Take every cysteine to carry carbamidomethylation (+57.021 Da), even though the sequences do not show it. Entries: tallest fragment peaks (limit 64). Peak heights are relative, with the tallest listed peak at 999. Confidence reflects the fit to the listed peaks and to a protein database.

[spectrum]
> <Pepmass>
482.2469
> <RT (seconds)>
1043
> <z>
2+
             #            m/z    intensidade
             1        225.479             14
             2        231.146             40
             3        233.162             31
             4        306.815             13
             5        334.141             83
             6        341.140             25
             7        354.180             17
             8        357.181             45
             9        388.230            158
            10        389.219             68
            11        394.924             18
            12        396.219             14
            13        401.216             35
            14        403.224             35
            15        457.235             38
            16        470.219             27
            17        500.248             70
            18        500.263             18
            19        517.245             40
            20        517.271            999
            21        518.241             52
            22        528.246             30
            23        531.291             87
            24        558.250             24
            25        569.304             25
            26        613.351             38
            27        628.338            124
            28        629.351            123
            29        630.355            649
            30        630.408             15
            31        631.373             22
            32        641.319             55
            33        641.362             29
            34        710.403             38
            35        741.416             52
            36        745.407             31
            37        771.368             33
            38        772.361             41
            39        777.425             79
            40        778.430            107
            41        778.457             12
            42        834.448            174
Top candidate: EGFIENVR (confidence 99%)
Theoretical neutral mass: 962.4821 Da | Mass error: -3.0 ppm | Explained intensity: 66% | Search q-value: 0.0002
Identified fragments:
- y(3), 388.230
- y(4), 517.271
- y(5), 630.355
- y(6), 777.425
- y(6)++, 389.219
- y(7), 834.448
- b(3), 334.141
- y(4)-NH3, 500.248
- b(5)-H2O, 558.250
- b(7)-H2O, 771.368
- b(7)-NH3, 772.361

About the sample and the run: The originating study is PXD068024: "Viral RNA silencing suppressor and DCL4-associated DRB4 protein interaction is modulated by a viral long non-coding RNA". Material from Nicotiana benthamiana was analysed. Recorded for this sample: material: leaf; treatment: TurboID-EYFP-p14 (bait); extract: streptavidin enrichment of biotinylated proteins; dose: 200 µM biotin; time: 40 h post-infiltration plus 6 h biotin; method: timsTOF Pro 2, DDA. Protein digestion was performed with trypsin.